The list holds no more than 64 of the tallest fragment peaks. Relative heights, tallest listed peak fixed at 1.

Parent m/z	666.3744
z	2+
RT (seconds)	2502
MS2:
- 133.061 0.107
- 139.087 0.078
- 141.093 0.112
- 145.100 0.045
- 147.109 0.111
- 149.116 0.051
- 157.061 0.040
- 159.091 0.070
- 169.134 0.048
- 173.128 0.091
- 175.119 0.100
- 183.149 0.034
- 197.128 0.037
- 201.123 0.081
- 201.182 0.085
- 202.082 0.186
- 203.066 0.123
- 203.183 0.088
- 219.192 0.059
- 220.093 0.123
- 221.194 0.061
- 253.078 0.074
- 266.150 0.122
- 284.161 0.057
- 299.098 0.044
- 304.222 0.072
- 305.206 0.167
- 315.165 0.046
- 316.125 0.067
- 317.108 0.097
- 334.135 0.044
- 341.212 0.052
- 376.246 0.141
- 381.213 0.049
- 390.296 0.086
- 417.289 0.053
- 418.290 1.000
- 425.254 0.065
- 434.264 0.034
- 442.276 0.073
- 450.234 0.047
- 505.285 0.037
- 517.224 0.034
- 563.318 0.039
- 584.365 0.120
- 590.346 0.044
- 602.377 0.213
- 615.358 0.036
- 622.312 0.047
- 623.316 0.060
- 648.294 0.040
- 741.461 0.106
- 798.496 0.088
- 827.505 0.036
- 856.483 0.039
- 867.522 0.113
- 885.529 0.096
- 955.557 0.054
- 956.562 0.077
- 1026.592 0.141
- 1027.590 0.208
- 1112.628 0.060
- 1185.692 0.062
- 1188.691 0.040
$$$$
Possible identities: {"[iTRAQ8plex]-LPSPVSLNSN": "99%"}
Formula: C51[13C]7H98N15[15N]O19
Calculated monoisotopic mass: 1330.7399 Da
Precursor mass error: -4.3 ppm
Explained intensity: 51%
Cleavages seen: 7 of 9
Precursor neutral mass: 1330.734 Da
Specificity: one end was not made by the enzyme
Interpreted peaks: 418.290 b1 | 602.377 b3 | 202.082 y2-H2O | 220.093 y2 | 203.066 y2-NH3 | 266.150 SPV-H2O internal | 584.365 b3-H2O | 867.522 b6-H2O | 133.061 y1 | 317.108 y3-NH3 | 885.529 b6 | 173.128 SL-CO internal | 798.496 b5 | 390.296 a1 | 201.123 SL internal | 316.125 y3-H2O | 284.161 SPV internal | 381.213 PSPV internal | 169.134 PV-CO internal | 315.165 SLN internal | 334.135 y3 | 197.128 PV internal | 517.224 y5-NH3

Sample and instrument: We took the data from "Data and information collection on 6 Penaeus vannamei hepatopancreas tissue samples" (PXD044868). Taxonomy: Penaeus vannamei. Protein cleavage by trypsin. Instrument used: Q Exactive HF.